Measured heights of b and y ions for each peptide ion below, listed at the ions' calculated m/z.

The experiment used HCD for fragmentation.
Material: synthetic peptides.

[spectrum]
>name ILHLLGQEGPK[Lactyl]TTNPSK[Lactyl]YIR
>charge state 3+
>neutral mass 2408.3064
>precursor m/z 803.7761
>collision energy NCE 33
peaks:
(835.47, 100) (y_6)
(836.46, 43) (b_15²⁺)
(1151.61, 36) (y_9)
(364.23, 36) (b_3)
(1050.56, 30) (y_8)
(949.51, 29) (y_7)
(418.24, 19) (y_6²⁺)
(961.55, 18) (b_9)
(477.32, 18) (b_4)
(590.40, 16) (b_5)
(904.53, 15) (b_8)
(175.12, 14) (y_1)
(451.27, 14) (y_3)
(775.48, 11) (b_7)
(738.41, 9) (y_5)
(724.89, 8) (y_11²⁺)
(1258.72, 6) (b_11)
(651.38, 6) (y_4)
(1351.72, 5) (y_10)
(288.20, 5) (y_2)
(647.42, 5) (b_6)
(1058.60, 4) (b_10)
(227.18, 2) (b_2)

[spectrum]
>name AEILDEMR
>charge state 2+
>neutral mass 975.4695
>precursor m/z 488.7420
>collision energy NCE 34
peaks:
(663.31, 100) (y_5)
(776.40, 79) (y_6)
(550.23, 67) (y_4)
(201.09, 64) (b_2)
(435.20, 39) (y_3)
(175.12, 37) (y_1)
(306.16, 36) (y_2)
(314.17, 9) (b_3)
(905.44, 4) (y_7)
(332.16, 2) (y_5²⁺)
(388.70, 1) (y_6²⁺)

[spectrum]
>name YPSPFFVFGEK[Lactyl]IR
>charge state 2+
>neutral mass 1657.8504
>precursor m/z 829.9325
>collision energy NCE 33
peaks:
(821.45, 100) (y_6)
(1311.71, 99) (y_10)
(1067.59, 83) (y_8)
(920.52, 73) (y_7)
(1398.74, 73) (y_11)
(674.38, 45) (y_5)
(1214.66, 38) (y_9)
(261.12, 36) (b_2)
(348.16, 23) (b_3)
(656.36, 15) (y_10²⁺)
(175.12, 13) (y_1)
(488.32, 12) (y_3)
(1495.79, 7) (y_12)
(617.36, 5) (y_4)
(288.20, 4) (y_2)
(748.40, 4) (y_12²⁺)
(699.87, 4) (y_11²⁺)
(592.28, 3) (b_5)
(838.41, 3) (b_7)
(445.21, 2) (b_4)
(739.34, 2) (b_6)
(985.48, 1) (b_8)
(411.23, 1) (y_6²⁺)
(1371.66, 1) (b_11)

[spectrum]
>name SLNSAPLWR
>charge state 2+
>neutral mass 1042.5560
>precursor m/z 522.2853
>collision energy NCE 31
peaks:
(571.34, 100) (y_4)
(843.45, 83) (y_7)
(201.12, 44) (b_2)
(729.40, 42) (y_6)
(642.37, 26) (y_5)
(175.12, 25) (y_1)
(286.17, 13) (y_4²⁺)
(315.17, 10) (b_3)
(402.20, 5) (b_4)
(361.20, 3) (y_2)
(474.28, 2) (y_3)
(473.24, 2) (b_5)
(321.69, 1) (y_5²⁺)
(956.53, 1) (y_8)
(683.37, 1) (b_7)

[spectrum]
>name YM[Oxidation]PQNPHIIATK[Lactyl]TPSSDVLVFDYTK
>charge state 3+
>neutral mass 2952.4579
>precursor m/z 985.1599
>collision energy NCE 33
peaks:
(1370.68, 100) (y_12)
(673.32, 47) (y_5)
(311.11, 43) (b_2)
(984.54, 31) (y_8)
(772.39, 31) (y_6)
(885.47, 31) (y_7)
(1273.66, 26) (y_22²⁺)
(1322.19, 26) (y_23²⁺)
(1471.73, 24) (y_13)
(1186.60, 22) (y_10)
(411.22, 20) (y_3)
(526.25, 19) (y_4)
(685.85, 17) (y_12²⁺)
(1099.57, 14) (y_9)
(248.16, 12) (y_2)
(147.11, 12) (y_1)
(997.46, 12) (b_8)
(1181.58, 10) (b_10)
(1110.54, 9) (b_9)
(1843.93, 7) (y_16)
(1152.61, 7) (y_20²⁺)
(1772.90, 6) (y_15)
(1282.62, 6) (b_11)
(1957.02, 6) (y_17)
(884.37, 6) (b_7)
(1671.85, 5) (y_14)
(1583.79, 4) (b_13)
(650.26, 4) (b_5)
(1482.74, 3) (b_12)
(1353.66, 3) (b_23²⁺)
(736.37, 3) (y_13²⁺)
(555.77, 3) (b_9²⁺)
(442.69, 3) (b_7²⁺)